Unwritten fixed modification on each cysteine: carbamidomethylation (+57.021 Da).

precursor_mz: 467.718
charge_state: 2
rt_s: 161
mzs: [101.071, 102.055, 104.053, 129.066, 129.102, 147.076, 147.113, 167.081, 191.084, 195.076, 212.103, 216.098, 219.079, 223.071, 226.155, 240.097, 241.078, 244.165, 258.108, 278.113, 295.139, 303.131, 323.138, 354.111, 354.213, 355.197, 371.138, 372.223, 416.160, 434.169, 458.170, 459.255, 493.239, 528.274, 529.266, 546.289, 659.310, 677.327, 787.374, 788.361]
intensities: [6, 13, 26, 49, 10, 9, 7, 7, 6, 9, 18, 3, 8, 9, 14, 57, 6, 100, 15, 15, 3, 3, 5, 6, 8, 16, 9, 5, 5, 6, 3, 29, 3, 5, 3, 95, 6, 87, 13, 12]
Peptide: EQMSSQPK, probability 99%
Calculated mass: 933.4226 Da | Intensity explained: 80% | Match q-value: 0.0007 | Neutral mass: 933.421 Da | Residues the ladder does not order: E1-Q2
Interpreted peaks: 101.071 is imm(Q) | 102.055 is a1 | 104.053 is imm(M) | 129.102 is y1-H2O | 147.113 is y1 | 191.084 is MS-CO internal | 216.098 is SQ internal | 219.079 is MS internal | 226.155 is y2-H2O | 240.097 is b2-H2O | 241.078 is b2-NH3 | 244.165 is y2 | 258.108 is b2 | 303.131 is SSQ internal | 354.213 is y3-H2O | 355.197 is y3-NH3 | 371.138 is b3-H2O | 372.223 is y3 | 434.169 is QMSS internal | 458.170 is b4-H2O | 459.255 is y4 | 528.274 is y5-H2O | 529.266 is y5-NH3 | 546.289 is y5 | 659.310 is y6-H2O | 677.327 is y6 | 787.374 is y7-H2O | 788.361 is y7-NH3

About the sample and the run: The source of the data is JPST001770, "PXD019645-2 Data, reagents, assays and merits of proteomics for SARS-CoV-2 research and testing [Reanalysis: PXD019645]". The study provides deep-scale proteomes of cell lines used in SARS-CoV-2 research (Calu-3, Caco-2, ACE2-transfected A549 and Vero E6) and follows proteome changes in Vero E6 cells on viral infection. It also builds spectral libraries for DIA and PRM assays of SARS-CoV-2 proteins. The peptides come from proteins digested with trypsin. Spectra were acquired on Orbitrap Fusion Lumos.